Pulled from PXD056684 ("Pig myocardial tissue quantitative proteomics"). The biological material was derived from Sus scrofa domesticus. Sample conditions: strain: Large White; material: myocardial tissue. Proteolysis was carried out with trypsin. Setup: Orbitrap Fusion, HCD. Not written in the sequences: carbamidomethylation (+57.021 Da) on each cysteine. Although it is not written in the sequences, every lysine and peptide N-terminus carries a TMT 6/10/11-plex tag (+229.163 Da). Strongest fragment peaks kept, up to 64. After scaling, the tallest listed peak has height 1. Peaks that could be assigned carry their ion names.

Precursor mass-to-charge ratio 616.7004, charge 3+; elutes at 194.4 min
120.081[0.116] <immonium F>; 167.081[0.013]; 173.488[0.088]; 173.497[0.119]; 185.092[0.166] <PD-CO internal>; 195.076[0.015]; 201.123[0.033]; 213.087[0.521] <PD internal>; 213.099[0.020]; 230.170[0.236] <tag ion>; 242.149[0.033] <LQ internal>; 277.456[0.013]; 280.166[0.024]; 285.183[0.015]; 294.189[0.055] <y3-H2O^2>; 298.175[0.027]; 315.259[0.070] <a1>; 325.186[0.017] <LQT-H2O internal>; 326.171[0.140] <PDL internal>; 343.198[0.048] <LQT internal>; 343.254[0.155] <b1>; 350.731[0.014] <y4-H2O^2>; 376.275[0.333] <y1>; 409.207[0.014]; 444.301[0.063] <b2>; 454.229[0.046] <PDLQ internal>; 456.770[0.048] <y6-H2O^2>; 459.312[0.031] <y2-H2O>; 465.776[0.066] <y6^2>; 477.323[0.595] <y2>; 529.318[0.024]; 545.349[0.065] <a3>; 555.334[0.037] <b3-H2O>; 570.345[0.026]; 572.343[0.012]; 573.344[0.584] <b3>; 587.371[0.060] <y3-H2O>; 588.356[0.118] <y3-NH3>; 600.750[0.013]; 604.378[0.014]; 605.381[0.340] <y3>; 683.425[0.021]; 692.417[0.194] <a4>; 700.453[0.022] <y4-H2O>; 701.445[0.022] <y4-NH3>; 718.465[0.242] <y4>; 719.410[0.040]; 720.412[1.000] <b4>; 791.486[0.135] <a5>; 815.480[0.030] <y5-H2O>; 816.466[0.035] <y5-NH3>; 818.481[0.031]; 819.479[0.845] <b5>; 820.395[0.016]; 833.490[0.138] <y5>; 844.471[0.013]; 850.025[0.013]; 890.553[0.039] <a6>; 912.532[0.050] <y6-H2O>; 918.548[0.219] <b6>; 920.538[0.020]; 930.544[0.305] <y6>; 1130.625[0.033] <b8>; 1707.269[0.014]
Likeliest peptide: ITEFVVPDLQTK (prob. 0.99)
Chemical formula: C80[13C]8H144N16[15N]2O24 | Calculated mass: 1847.0810 Da | Precursor mass error: -0.9 ppm | Bonds covered: 11 of 11 | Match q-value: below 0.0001 | Stretches of unproven order: none